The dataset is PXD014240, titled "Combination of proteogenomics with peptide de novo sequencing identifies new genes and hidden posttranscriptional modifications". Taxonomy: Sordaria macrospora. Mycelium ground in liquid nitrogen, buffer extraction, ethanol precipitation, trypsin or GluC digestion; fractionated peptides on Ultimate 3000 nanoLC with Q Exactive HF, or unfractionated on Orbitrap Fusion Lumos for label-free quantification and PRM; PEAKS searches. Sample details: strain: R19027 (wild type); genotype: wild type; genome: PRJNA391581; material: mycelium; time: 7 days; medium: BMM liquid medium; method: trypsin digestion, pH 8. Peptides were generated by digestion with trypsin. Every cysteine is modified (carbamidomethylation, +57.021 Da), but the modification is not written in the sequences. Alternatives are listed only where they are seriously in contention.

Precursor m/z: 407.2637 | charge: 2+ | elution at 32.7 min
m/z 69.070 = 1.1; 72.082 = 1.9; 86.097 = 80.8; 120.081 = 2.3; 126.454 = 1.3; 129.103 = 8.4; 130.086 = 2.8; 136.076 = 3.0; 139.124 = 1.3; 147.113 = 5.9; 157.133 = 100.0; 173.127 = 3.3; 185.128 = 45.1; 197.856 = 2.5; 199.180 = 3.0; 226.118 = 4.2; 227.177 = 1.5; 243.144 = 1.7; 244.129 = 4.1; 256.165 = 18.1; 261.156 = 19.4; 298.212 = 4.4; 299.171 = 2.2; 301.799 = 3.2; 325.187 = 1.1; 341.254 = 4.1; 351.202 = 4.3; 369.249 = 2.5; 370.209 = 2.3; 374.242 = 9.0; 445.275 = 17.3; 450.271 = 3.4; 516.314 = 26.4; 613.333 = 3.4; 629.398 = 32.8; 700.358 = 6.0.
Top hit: AILAALNK, 0.99
PTMs: none
Calculated monoisotopic mass: 812.5120 Da
Explained intensity: 90%
Cleavages seen: 6 of 7
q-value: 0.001
Protein: Thioredoxin domain-containing protein (SMACR_04684, A0A8S8ZNI7)
Position in protein: 135-142
Species: Sordaria macrospora
Cleavage: one end was not made by the enzyme
Residues whose order the peaks leave open: A1-I2
Assigned peaks: y1 (147.113); y2 (261.156); y3 (374.242); y4 (445.275); y5 (516.314); y6 (629.398); b2 (185.128); b3 (298.212); b4 (369.249); y1-18 (129.103); y1-17 (130.086); y2-18 (243.144); y2-17 (244.129); a2 (157.133); a4 (341.254); int(IL-28) (199.180); int(IL) (227.177); int(LAA) (256.165); int(ALN) (299.171); int(AALN) (370.209); imm. L/I (86.097)